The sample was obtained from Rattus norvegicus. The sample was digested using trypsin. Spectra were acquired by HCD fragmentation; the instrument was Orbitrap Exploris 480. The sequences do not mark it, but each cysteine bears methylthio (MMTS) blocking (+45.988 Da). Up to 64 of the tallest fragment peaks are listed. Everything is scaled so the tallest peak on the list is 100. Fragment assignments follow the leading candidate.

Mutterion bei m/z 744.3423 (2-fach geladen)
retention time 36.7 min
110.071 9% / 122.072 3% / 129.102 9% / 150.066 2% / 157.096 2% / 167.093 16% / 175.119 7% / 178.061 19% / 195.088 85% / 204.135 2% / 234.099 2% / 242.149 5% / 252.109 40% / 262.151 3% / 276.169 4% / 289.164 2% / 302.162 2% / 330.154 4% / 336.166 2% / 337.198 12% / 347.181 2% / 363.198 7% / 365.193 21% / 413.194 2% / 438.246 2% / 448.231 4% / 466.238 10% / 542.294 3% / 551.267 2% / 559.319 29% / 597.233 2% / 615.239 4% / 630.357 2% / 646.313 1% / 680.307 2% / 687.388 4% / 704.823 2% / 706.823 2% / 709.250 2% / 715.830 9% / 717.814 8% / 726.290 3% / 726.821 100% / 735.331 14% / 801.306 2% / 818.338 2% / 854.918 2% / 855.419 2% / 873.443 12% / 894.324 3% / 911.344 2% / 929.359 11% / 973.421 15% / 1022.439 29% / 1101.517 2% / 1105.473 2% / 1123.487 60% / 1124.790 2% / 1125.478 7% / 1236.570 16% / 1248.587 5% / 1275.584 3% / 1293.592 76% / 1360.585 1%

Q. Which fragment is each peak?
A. 175.119 is y1 +R; 262.151 is y2 +S; 363.198 is y3 +T; 559.319 is y5 +PV; 873.443 is y8 +EGQ; 1022.439 is y9 +C; 1123.487 is y10 +T; 1236.570 is y11 +L; 1293.592 is y12 +G; 715.830 is y13^2 +H; 195.088 is b2 +GH; 252.109 is b3 +G; 365.193 is b4 +L; 466.238 is b5 +T; 615.239 is b6 +C; 801.306 is b8 +EG; 929.359 is b9 +Q; 1125.478 is b11 +PV; 542.294 is y5-NH3; 1105.473 is y10-H2O; 1275.584 is y12-H2O; 706.823 is y13-H2O^2; 234.099 is b3-H2O; 347.181 is b4-H2O; 448.231 is b5-H2O; 597.233 is b6-H2O; 911.344 is b9-H2O; 167.093 is a2; 337.198 is a4; 438.246 is a5; 735.331 is prec-H2O^2; 110.071 is Imm-H

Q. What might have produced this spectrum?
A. GHGLTCEGQPVTSR (confidence 0.99)

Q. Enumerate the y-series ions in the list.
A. y1, y2, y3, y5, y8, y9, y10, y11, y12 and y13.

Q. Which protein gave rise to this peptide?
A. FGGY carbohydrate kinase domain-containing protein (Fggy, F1LSP9), residues 306 to 319.

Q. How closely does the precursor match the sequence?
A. By calculation the m/z is 744.3401, which means an error of +2.9 ppm.